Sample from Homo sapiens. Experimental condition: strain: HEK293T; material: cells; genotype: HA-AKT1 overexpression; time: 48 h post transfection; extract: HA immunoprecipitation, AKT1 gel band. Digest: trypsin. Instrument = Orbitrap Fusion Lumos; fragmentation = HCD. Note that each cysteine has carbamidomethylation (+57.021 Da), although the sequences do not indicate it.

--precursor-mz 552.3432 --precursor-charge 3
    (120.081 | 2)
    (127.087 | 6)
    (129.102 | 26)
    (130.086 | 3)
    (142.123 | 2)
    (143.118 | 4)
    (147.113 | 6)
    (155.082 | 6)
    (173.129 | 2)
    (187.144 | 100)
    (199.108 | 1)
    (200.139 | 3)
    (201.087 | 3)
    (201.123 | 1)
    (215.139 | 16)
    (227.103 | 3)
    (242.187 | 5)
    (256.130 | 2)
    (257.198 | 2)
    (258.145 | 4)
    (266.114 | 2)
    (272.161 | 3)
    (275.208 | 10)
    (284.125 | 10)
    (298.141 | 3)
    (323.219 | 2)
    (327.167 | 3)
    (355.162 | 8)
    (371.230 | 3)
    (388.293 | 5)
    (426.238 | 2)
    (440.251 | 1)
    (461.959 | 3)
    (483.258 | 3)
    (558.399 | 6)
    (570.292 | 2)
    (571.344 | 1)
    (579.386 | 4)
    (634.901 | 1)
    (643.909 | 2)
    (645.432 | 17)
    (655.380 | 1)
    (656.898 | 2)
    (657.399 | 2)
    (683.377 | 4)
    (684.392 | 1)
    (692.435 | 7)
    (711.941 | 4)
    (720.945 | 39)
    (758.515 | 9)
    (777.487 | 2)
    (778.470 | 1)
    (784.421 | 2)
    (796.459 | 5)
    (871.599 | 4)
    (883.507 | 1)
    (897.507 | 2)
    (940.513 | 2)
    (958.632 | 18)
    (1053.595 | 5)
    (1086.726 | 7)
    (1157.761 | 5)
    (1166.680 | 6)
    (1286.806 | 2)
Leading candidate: TLGPEAKSLLSGLLKK, near certain, 99%
Modified residues: none | Observed mass: 1654.008 Da | Residues the ladder does not order: G12-L13
Peak labels:
    (120.081 | 2) <unknown>
    (127.087 | 6) <internal GP-CO>
    (129.102 | 26) <y1-H2O>
    (130.086 | 3) <y1-NH3>
    (142.123 | 2) <unknown>
    (143.118 | 4) <unknown>
    (147.113 | 6) <y1>
    (155.082 | 6) <internal GP>
    (173.129 | 2) <internal SL-CO>
    (187.144 | 100) <a2>
    (199.108 | 1) <internal PE-CO>
    (200.139 | 3) <internal AK>
    (201.087 | 3) <internal EA>
    (201.123 | 1) <internal SL>
    (215.139 | 16) <b2>
    (227.103 | 3) <internal PE>
    (242.187 | 5) <internal LK>
    (256.130 | 2) <unknown>
    (257.198 | 2) <y2-H2O>
    (258.145 | 4) <internal LSG>
    (266.114 | 2) <internal GPE-H2O>
    (272.161 | 3) <b3>
    (275.208 | 10) <y2>
    (284.125 | 10) <internal GPE>
    (298.141 | 3) <internal PEA>
    (323.219 | 2) <y6++>
    (327.167 | 3) <unknown>
    (355.162 | 8) <internal GPEA>
    (371.230 | 3) <internal LLSG>
    (388.293 | 5) <y3>
    (426.238 | 2) <internal PEAK>
    (440.251 | 1) <b9-H2O++>
    (461.959 | 3) <y13+++>
    (483.258 | 3) <unknown>
    (558.399 | 6) <y5>
    (570.292 | 2) <unknown>
    (571.344 | 1) <unknown>
    (579.386 | 4) <y11++>
    (634.901 | 1) <y12-H2O++>
    (643.909 | 2) <y12++>
    (645.432 | 17) <y6>
    (655.380 | 1) <unknown>
    (656.898 | 2) <unknown>
    (657.399 | 2) <unknown>
    (683.377 | 4) <unknown>
    (684.392 | 1) <unknown>
    (692.435 | 7) <y13++>
    (711.941 | 4) <y14-H2O++>
    (720.945 | 39) <y14++>
    (758.515 | 9) <y7>
    (777.487 | 2) <y15++>
    (778.470 | 1) <unknown>
    (784.421 | 2) <b8>
    (796.459 | 5) <unknown>
    (871.599 | 4) <y8>
    (883.507 | 1) <unknown>
    (897.507 | 2) <b9>
    (940.513 | 2) <unknown>
    (958.632 | 18) <y9>
    (1053.595 | 5) <unknown>
    (1086.726 | 7) <y10>
    (1157.761 | 5) <y11>
    (1166.680 | 6) <unknown>
    (1286.806 | 2) <y12>